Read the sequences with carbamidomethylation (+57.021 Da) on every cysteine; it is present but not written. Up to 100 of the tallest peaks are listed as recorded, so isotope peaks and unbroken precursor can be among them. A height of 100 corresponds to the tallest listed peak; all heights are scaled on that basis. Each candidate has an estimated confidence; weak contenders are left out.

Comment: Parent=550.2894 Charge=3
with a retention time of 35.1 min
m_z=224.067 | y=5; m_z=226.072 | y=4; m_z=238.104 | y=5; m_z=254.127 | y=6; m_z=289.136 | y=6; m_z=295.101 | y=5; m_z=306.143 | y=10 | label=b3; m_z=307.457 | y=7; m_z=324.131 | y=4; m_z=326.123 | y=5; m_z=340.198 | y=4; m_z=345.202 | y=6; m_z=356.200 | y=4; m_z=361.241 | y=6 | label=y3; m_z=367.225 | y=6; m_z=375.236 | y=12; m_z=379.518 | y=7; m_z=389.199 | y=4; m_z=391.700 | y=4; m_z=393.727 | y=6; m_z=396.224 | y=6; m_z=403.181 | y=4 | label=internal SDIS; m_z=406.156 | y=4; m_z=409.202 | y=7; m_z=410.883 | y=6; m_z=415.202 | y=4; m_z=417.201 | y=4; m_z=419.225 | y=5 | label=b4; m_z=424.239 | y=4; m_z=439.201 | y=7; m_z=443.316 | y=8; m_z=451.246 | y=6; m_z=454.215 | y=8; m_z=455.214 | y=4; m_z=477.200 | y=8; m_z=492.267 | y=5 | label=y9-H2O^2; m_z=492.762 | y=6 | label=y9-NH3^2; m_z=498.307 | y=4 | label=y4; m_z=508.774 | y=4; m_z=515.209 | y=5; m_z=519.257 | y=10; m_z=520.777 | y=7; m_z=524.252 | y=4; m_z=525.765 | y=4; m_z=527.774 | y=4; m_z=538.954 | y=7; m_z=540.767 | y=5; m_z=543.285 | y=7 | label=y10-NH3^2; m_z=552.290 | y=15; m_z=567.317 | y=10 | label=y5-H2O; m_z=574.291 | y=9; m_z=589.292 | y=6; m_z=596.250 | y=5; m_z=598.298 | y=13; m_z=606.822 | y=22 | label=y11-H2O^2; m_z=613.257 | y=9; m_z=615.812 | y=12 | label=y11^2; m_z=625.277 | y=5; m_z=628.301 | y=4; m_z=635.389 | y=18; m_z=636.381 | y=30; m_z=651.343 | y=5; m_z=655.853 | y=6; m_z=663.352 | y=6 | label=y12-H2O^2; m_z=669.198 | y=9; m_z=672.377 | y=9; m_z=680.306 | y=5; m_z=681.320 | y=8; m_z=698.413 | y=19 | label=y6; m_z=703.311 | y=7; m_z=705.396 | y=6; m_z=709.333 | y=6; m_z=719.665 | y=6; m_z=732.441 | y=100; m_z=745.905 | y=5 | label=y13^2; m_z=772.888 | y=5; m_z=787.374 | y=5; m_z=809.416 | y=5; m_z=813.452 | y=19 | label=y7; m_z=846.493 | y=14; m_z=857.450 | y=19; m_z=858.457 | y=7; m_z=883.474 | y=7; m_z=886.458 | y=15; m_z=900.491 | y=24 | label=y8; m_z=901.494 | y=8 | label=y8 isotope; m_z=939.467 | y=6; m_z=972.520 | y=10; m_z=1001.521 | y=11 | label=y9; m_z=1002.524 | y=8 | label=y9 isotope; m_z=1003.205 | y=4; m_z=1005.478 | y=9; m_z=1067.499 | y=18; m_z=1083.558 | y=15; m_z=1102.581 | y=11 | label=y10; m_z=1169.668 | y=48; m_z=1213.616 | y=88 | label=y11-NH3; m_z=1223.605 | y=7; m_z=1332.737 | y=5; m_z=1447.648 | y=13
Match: ASFLQTTSDISHTIK
Match probability: 99%
Other contenders: -
Chemical formula: C72H117N19O25 | Mass error: -0.3 ppm | Intensity explained: 29% | Protein's organism: Flavobacterium johnsoniae | Observed mass: 1647.846 Da

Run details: Sampled organism(s): Flavobacterium johnsoniae. Protease for the digest: trypsin. Mass spectrometer used: timsTOF Pro.